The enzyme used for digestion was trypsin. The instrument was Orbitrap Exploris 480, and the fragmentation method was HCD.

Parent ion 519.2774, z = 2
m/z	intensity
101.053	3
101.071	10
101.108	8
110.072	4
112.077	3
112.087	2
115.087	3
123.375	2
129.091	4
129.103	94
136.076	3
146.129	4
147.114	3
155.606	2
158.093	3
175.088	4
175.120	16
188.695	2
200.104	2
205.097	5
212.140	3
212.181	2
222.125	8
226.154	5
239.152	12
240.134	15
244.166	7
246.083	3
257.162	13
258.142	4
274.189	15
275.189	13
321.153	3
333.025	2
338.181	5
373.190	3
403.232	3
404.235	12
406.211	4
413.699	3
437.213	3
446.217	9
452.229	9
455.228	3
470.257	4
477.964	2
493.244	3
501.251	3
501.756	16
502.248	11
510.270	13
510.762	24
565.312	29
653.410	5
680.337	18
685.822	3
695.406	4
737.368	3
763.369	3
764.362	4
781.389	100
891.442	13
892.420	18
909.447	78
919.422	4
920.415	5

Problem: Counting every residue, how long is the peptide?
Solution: Length: 8 residues.

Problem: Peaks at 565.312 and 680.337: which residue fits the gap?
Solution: A difference of 115.025 is observed; it matches aspartate (D), residue mass 115.027.

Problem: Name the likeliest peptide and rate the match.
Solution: KQTDLNYR
Reliability: confident
Alternative assignments: nothing close

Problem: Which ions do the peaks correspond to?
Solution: 175.120 y1, 338.181 y2, 452.229 y3, 565.312 y4, 680.337 y5, 781.389 y6, 909.447 y7, 455.228 y7(2+), 257.162 b2, 158.093 y1-17, 764.362 y6-17, 891.442 y7-18, 892.420 y7-17, 446.217 y7-18(2+), 239.152 b2-18, 240.134 b2-17, 101.108 a1, 510.270 precursor-18(2+), 510.762 precursor-17(2+), 101.071 imm(Q), 112.087 imm(R-17), 136.076 imm(Y)

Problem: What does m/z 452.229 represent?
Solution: The ion y3 gives the peak at m/z 452.229; it corresponds to the last 3 residues (NYR), charge 1+.

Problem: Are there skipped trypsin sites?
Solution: 1 found, after K1.

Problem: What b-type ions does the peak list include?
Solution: b2.